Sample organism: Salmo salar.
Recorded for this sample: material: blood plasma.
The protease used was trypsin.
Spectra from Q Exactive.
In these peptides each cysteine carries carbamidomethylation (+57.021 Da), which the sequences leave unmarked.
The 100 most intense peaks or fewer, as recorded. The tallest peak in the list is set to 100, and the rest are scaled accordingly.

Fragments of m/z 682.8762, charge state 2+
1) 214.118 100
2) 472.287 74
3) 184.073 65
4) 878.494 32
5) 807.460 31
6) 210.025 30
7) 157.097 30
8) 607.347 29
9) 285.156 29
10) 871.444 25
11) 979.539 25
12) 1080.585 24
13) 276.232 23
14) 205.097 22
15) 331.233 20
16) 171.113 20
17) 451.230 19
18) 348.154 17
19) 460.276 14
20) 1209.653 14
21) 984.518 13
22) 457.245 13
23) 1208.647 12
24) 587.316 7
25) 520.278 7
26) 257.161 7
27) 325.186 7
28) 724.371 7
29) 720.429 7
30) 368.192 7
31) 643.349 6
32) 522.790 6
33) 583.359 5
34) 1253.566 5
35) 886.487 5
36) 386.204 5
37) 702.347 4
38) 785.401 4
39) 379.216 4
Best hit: (+43.01)-LGATTASIFEALK
Assignment confidence: 0.90
Modifications: carbamylation on the N-terminus
Molecular formula: C61H101N15O20
Calculated monoisotopic mass: 1363.7347 Da
Precursor error: +2.3 ppm
Backbone bonds with an ion: 10 of 12
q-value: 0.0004
Observed mass: 1363.738 Da
Stretches of unproven order: A11-K13
Peaks accounted for:
ion	m/z
y3	331.233
y4	460.276
y5	607.347
y6	720.429
y7	807.460
y8	878.494
y9	979.539
y10	1080.585
y12	1208.647
b1	157.097
b2	214.118
b3	285.156
b4	386.204
b4-H2O	368.192
a3	257.161
internal-FEA	348.154
y12 13C	1209.653